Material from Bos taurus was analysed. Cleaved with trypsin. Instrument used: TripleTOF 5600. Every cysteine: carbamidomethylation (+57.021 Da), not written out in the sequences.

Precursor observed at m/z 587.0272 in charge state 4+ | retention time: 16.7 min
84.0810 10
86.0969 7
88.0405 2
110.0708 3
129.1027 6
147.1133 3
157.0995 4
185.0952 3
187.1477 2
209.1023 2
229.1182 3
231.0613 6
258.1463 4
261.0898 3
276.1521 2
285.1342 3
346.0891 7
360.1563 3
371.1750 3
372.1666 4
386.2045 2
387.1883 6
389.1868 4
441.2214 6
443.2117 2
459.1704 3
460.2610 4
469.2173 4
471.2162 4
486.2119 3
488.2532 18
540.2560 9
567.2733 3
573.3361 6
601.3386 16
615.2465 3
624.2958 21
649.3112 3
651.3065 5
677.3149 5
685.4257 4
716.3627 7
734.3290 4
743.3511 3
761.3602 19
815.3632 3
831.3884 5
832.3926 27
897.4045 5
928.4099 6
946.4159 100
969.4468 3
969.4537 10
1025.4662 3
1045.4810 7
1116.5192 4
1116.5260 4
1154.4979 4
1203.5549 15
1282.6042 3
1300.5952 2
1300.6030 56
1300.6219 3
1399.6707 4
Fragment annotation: 84.0810 (K-NH3 immonium), 86.0969 (L/I immonium), 88.0405 (D immonium), 110.0708 (H immonium), 129.1027 (y1-H2O), 147.1133 (y1), 209.1023 (int HA), 229.1182 (int EV), 231.0613 (int DD), 258.1463 (y2-H2O), 261.0898 (int ME), 276.1521 (y2), 285.1342 (int FH), 346.0891 (int DDD), 360.1563 (int MEV), 371.1750 (b3-H2O), 372.1666 (int SFH), 386.2045 (y3-H2O), 387.1883 (y3-NH3), 389.1868 (b3), 443.2117 (int VIDD), 459.1704 (int IDDD), 460.2610 (a4), 469.2173 (int PSFH), 486.2119 (int HGYQ), 488.2532 (b4), 540.2560 (int PSFHA), 567.2733 (y4), 601.3386 (b5), 624.2958 (y5), 677.3149 (int PSFHAH), 716.3627 (b6), 743.3511 (y6-H2O), 761.3602 (y6), 815.3632 (y14 2+), 831.3884 (b7), 832.3926 (y7), 928.4099 (b8-H2O), 946.4159 (b8), 969.4537 (y8), 1045.4810 (b9), 1116.5192 (y9), 1203.5549 (y10), 1282.6042 (y11-H2O), 1300.6030 (y11), 1399.6707 (y12)
Putative IDs:
  KMEVIDDDVPSFHAHGYQEK, 99%
Calculated mass: 2344.0794 Da
Error: +0.1 ppm
Backbone bonds with an ion: 16 of 19
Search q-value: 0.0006
From protein: Beta-crystallin B2 (CRYBB2, P02522)
Organism: Bos taurus